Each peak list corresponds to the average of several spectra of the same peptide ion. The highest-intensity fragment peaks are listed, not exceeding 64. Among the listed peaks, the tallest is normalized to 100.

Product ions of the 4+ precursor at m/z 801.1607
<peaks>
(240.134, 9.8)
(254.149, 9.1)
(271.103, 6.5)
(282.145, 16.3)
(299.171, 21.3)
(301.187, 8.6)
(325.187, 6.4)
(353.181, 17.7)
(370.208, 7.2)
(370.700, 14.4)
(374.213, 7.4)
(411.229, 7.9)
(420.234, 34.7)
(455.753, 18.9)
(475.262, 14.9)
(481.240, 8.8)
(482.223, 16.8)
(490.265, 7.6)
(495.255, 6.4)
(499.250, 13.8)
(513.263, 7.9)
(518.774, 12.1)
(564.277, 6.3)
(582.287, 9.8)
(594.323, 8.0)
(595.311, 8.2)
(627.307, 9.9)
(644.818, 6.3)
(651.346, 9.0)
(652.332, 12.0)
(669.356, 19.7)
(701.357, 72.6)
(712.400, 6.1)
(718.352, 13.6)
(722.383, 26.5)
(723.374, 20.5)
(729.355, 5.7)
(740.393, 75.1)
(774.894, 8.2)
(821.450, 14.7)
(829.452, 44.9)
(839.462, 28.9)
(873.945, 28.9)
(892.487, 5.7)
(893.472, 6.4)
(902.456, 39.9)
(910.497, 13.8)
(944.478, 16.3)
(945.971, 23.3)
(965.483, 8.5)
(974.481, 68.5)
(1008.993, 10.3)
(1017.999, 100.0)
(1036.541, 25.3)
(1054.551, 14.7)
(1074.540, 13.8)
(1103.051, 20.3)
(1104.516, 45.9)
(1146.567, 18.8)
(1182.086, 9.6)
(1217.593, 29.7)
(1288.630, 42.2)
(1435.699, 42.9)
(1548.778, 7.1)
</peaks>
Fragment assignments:
y3 374.213
y4 475.262
y6 701.357
y7 829.452
y8 944.478
y9 1104.516
y10 1217.593
y11 1288.630
y11^2 644.818
y12 1435.699
y12^2 718.352
y13 1548.778
y13^2 774.894
y15^2 873.945
y16^2 902.456
y17^2 945.971
y18^2 974.481
y19^2 1017.999
y20^2 1074.540
y21^2 1103.051
y22^2 1146.567
y23^2 1182.086
b3 299.171
b4 370.208
b5 499.250
b7 669.356
b8 740.393
b9 839.462
b10 910.497
b12 1054.551
y18-H2O^2 965.483
y19-H2O^2 1008.993
b3-NH3 282.145
b4-NH3 353.181
b5-H2O 481.240
b5-NH3 482.223
b6-H2O 594.323
b6-NH3 595.311
b7-H2O 651.346
b7-NH3 652.332
b8-H2O 722.383
b9-H2O 821.450
b10-H2O 892.487
b10-NH3 893.472
b12-H2O 1036.541
a8 712.400
b8-H2O iso1 723.374
Sequence: QAVAEIGAVASGISGSGPTLFALC[Carbamidomethyl]DKPETAQR
Reliability: very high
Theoretical neutral mass: 3200.6136 Da | From protein: Homoserine kinase (thrB, P00547) | Taxon: Escherichia coli

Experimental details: In terms of species, the sample is from Escherichia coli. Precursor fragmentation: HCD.